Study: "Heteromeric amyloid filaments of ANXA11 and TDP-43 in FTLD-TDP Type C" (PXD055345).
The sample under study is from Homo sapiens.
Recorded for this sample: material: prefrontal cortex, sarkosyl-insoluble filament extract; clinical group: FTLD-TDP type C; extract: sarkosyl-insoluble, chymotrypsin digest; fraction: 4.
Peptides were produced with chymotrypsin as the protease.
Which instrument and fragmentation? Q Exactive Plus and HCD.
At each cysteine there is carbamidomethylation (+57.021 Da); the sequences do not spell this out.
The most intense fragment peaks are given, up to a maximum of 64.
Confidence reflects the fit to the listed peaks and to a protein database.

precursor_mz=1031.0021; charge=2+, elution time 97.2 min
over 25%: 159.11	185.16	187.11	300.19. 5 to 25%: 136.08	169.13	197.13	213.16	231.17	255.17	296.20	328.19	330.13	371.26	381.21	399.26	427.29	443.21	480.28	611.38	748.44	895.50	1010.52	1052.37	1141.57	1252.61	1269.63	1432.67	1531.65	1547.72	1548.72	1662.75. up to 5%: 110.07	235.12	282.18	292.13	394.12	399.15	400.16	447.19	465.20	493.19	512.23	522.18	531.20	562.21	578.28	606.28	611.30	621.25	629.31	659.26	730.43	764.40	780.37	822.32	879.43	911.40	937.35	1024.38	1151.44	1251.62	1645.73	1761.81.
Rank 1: SVLVDDYQMDFHPSPVVL
Match probability: 99%
Mods: none
Molecular formula: C94H141N21O29S
Theoretical neutral mass: 2059.9925 Da
Error: -1.4 ppm
Bonds covered: 13 of 17
Protein match: Mitofusin-2 (MFN2, O95140)
Residues: 442-459
Peak annotations: 231.17 -> y2 +VL, 427.29 -> y4 +PV, 611.38 -> y6 +PS, 748.44 -> y7 +H, 895.50 -> y8 +F, 1010.52 -> y9 +D, 1141.57 -> y10 +M, 1269.63 -> y11 +Q, 1547.72 -> y13 +DY, 1662.75 -> y14 +D, 1761.81 -> y15 +V, 187.11 -> b2 +SV, 300.19 -> b3 +L, 399.26 -> b4 +V, 629.31 -> b6 +DD, 213.16 -> y2-H2O, 730.43 -> y7-H2O, 1251.62 -> y11-H2O, 1252.61 -> y11-NH3, 1645.73 -> y14-NH3, 282.18 -> b3-H2O, 611.30 -> b6-H2O, 159.11 -> a2, 371.26 -> a4, 169.13 -> int PV-CO, 197.13 -> int PV, 235.12 -> int HP, 292.13 -> int YQ, 296.20 -> int PVV, 328.19 -> int LVD, 330.13 -> int VDD, 381.21 -> int PSPV, 394.12 -> int DDY, 400.16 -> int DFH, 443.21 -> int LVDD, 480.28 -> int PSPVV, 493.19 -> int VDDY, 522.18 -> int DDYQ, 531.20 -> int MDFH, 110.07 -> immonium H, 136.08 -> immonium Y, 1548.72 -> y13 13C